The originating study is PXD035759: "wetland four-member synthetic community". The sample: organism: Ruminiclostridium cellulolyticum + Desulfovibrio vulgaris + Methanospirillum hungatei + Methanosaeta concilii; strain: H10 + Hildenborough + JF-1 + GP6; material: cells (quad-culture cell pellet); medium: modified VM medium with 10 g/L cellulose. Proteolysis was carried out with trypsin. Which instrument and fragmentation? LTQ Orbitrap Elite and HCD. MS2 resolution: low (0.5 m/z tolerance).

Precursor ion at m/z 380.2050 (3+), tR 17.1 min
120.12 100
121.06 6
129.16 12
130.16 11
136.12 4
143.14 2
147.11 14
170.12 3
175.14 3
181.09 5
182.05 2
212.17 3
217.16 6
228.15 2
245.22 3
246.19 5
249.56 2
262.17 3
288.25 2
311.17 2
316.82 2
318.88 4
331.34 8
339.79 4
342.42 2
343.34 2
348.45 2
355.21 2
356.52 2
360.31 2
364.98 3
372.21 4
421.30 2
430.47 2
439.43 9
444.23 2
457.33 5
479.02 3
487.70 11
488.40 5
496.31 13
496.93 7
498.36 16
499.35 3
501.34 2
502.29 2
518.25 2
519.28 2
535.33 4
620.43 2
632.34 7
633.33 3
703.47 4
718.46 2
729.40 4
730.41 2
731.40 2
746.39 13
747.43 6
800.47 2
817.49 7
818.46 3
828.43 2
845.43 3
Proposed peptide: FNTRYPNVK - 99%
Chemical formula: C52H79N15O14
Mass error: +0.1 ppm
From protein: Extracellular solute-binding protein family 1 (Ccel_2112, B8I424)
Location: 81-89
Protein's organism: Ruminiclostridium cellulolyticum
Measured neutral mass: 1137.593 Da
Identified fragments:
- F immonium, 120.12
- y1, 147.11
- y8^2, 496.31
- y1-H2O, 129.16
- y7^2, 439.43
- y8^3, 331.34
- y4, 457.33
- y2, 246.19
- Y immonium, 136.12
- b2, 262.17
- y3, 360.31